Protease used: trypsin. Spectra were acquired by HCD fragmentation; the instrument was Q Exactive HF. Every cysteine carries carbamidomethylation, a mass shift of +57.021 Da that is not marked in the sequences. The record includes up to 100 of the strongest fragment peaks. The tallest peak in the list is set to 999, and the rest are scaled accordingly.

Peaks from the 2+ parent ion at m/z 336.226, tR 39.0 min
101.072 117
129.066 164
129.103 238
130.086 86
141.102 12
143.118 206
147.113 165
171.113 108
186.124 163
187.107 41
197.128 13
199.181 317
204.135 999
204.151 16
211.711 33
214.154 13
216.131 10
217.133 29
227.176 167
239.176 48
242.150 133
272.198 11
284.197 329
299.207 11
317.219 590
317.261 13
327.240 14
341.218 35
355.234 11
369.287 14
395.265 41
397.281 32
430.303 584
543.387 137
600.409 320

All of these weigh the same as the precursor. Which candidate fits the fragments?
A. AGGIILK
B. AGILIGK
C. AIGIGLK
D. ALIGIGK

The answer is AGILIGK, option B.

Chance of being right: 99%
Assigned peaks:
m/z 147.113: y1
m/z 204.135: y2
m/z 317.219: y3
m/z 430.303: y4
m/z 543.387: y5
m/z 272.198: y5++
m/z 600.409: y6
m/z 129.066: b2
m/z 242.150: b3
m/z 355.234: b4
m/z 129.103: y1-H2O
m/z 130.086: y1-NH3
m/z 186.124: y2-H2O
m/z 187.107: y2-NH3
m/z 299.207: y3-H2O
m/z 101.072: a2
m/z 214.154: a3
m/z 327.240: a4
m/z 143.118: internal GI-CO
m/z 171.113: internal GI
m/z 199.181: internal IL-CO
m/z 227.176: internal IL
m/z 284.197: internal GIL
m/z 397.281: internal GILI